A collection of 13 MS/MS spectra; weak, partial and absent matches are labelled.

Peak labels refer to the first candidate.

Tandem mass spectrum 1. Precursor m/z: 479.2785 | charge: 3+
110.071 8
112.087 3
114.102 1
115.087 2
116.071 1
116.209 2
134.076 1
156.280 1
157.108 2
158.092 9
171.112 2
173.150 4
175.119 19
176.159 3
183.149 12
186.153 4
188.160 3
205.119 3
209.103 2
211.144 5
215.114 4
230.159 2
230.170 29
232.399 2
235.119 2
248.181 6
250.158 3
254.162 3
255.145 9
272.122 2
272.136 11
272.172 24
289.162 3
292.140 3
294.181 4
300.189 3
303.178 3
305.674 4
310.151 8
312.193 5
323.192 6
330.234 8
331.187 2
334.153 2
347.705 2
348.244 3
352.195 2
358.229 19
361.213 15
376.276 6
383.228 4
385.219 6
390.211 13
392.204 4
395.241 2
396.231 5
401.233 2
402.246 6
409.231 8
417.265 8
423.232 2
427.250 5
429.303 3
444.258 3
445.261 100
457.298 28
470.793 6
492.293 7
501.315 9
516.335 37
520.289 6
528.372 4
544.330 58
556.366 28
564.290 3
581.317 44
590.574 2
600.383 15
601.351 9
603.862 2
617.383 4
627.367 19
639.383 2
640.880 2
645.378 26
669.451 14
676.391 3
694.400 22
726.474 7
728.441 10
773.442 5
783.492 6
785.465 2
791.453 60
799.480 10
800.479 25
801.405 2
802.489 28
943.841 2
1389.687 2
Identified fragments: no ion series assigned
Call: no reliable match

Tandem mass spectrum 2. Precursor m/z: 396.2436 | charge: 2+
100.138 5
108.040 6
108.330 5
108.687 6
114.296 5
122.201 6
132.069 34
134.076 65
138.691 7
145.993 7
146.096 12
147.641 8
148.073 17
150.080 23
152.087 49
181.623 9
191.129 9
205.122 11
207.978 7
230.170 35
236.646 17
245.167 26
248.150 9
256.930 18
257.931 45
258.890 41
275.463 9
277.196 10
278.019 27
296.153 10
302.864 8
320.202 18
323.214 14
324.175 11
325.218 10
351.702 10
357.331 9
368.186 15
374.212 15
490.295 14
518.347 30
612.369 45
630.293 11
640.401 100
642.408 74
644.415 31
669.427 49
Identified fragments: no ion series assigned
Call: not identified

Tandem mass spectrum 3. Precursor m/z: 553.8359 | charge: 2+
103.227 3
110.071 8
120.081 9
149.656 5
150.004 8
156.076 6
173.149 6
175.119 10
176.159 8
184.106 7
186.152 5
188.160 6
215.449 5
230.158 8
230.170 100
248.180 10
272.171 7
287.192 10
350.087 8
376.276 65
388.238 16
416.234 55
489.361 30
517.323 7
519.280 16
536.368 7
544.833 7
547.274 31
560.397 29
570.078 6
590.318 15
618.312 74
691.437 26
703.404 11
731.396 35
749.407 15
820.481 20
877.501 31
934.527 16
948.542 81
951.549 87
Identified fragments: no ion series assigned
Call: not identified

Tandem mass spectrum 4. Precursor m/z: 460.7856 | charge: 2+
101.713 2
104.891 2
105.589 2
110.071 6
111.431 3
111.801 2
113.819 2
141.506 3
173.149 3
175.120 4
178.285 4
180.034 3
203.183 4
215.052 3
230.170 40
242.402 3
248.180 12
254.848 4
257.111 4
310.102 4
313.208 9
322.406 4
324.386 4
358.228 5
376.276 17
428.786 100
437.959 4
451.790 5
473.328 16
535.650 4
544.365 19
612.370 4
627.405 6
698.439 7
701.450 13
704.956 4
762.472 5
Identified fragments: no ion series assigned
Call: no confident match

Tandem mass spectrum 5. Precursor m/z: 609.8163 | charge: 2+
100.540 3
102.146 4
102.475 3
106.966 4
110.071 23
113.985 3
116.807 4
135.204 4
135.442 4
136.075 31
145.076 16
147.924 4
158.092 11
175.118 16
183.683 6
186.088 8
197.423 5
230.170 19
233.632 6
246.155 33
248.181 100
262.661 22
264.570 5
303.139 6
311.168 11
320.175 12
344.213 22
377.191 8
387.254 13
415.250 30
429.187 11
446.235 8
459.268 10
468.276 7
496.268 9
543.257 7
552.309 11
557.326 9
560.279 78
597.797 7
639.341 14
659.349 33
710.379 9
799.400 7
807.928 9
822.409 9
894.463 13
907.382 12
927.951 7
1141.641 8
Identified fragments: no ion series assigned
Call: unidentified

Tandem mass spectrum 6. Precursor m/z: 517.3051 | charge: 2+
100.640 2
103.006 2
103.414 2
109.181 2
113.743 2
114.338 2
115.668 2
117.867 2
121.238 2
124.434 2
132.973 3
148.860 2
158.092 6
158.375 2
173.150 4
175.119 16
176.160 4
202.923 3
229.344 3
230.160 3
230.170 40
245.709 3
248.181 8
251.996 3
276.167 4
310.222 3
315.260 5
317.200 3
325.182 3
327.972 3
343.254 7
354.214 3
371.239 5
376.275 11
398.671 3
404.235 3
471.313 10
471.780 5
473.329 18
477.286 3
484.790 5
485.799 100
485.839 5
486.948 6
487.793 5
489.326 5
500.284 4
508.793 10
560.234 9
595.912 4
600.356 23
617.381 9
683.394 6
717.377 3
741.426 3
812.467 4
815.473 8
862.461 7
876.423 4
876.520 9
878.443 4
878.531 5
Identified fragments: no ion series assigned
Call: unassigned

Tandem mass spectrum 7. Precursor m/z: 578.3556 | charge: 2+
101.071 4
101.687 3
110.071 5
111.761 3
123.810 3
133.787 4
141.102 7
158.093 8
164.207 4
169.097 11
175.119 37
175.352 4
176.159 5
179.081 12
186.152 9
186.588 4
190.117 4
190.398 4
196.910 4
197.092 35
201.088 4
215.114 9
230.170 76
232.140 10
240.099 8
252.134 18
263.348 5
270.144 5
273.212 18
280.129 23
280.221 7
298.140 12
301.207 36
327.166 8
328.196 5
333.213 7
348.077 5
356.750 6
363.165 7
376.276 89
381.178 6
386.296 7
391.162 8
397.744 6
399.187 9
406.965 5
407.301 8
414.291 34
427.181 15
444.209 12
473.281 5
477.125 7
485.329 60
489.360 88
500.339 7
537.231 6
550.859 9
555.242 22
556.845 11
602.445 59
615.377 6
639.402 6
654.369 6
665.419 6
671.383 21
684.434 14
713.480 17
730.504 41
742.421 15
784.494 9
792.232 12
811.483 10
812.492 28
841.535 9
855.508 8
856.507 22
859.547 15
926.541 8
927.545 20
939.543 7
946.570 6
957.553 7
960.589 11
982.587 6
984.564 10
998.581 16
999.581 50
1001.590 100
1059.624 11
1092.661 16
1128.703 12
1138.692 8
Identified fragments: y1 +R (175.12), y2 +G (232.14), y4 +QI (473.28), y6 +PT (671.38), y7 +A (742.42), y8 +L (855.51), b1 +[TMT6plex]-A (301.21), b2 +L (414.29), b3 +A (485.33), b6 +PTQ (811.48), y1-NH3 (158.09), y2-NH3 (215.11), y3-NH3 (328.20), b5-H2O (665.42), a1 (273.21), a2 (386.30), internal-APT-H2O (252.13), internal-APT (270.14), internal-PTQ (327.17), imm Q (101.07), tag ion (230.17)
Call: [TMT6plex]-ALAPTQIGR
Estimated confidence: high

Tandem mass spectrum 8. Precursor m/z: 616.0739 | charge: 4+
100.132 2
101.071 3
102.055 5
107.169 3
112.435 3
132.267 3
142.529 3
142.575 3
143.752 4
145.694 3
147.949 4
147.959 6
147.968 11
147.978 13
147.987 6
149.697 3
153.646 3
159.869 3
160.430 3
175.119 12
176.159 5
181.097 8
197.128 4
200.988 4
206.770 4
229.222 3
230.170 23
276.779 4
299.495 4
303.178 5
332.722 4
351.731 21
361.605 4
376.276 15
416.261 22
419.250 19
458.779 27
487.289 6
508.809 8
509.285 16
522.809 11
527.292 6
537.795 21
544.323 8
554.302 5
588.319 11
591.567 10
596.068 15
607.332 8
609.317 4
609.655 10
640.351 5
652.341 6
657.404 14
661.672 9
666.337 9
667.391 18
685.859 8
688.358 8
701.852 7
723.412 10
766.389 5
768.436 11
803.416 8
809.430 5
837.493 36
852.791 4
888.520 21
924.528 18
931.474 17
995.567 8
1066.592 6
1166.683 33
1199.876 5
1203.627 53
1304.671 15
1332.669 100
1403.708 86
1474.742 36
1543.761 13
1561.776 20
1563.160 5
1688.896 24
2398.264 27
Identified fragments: no ion series assigned
Call: no reliable match

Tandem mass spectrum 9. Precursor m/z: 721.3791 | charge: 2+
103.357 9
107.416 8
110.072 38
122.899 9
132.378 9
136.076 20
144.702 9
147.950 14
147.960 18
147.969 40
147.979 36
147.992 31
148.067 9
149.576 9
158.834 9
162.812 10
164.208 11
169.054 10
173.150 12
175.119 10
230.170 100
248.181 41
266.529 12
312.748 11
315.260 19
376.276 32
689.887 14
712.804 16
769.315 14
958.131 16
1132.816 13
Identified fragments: no ion series assigned
Call: unassigned

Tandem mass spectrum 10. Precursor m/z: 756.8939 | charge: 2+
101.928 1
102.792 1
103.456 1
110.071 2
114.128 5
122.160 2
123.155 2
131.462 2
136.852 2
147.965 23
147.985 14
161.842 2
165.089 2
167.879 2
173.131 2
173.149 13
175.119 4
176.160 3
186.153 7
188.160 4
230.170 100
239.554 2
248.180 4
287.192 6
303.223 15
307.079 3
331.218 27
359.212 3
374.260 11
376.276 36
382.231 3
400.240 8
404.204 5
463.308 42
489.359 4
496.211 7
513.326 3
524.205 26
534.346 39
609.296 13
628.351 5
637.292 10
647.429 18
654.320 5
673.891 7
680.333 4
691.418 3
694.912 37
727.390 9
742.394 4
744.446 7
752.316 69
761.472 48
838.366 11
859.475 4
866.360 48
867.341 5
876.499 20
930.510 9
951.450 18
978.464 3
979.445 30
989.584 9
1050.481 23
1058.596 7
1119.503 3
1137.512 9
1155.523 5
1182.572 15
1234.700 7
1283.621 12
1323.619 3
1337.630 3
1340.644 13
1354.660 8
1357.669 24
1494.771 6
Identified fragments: no ion series assigned
Call: no confident match

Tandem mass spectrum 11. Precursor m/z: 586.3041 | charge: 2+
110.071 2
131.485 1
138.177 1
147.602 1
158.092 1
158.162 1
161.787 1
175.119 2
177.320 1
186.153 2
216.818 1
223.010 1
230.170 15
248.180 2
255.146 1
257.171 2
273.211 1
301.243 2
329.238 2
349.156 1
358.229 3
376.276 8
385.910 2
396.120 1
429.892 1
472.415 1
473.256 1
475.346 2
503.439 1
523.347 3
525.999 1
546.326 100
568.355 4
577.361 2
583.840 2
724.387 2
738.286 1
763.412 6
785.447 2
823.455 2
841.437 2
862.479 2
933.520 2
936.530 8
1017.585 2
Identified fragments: no ion series assigned
Call: unidentified

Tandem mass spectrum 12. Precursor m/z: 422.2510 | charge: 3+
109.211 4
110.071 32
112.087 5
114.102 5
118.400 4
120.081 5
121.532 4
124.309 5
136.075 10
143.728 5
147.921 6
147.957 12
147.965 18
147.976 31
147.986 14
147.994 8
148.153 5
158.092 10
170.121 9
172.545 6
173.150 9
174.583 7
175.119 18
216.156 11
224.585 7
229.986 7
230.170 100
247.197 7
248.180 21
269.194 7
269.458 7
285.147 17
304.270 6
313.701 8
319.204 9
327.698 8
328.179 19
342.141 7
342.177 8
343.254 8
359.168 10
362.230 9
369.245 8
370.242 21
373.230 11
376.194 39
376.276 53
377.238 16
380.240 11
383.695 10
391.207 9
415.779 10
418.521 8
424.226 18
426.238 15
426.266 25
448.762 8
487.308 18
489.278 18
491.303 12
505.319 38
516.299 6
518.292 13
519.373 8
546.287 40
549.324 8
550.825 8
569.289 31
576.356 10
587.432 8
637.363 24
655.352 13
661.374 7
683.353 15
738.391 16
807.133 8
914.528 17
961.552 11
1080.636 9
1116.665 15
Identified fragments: no ion series assigned
Call: no reliable match

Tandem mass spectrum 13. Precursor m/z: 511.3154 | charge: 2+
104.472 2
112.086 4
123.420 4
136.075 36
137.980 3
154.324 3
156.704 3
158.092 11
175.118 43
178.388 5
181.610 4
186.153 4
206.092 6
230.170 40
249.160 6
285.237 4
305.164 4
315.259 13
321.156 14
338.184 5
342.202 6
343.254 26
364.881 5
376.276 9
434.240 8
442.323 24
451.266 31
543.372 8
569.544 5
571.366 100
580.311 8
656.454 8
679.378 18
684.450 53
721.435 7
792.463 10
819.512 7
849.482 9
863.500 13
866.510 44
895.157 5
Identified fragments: no ion series assigned
Call: unidentified

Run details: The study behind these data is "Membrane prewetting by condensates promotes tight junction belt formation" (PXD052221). The sample is from Canis lupus familiaris. APEX2 biotin-phenol labelling, SP3 digestion with trypsin, TMT10plex labelling, high-pH fractionation into 6 fractions, nanoLC on Orbitrap Fusion Lumos, data-dependent acquisition. Digested with trypsin. The spectra were recorded on Orbitrap Fusion Lumos.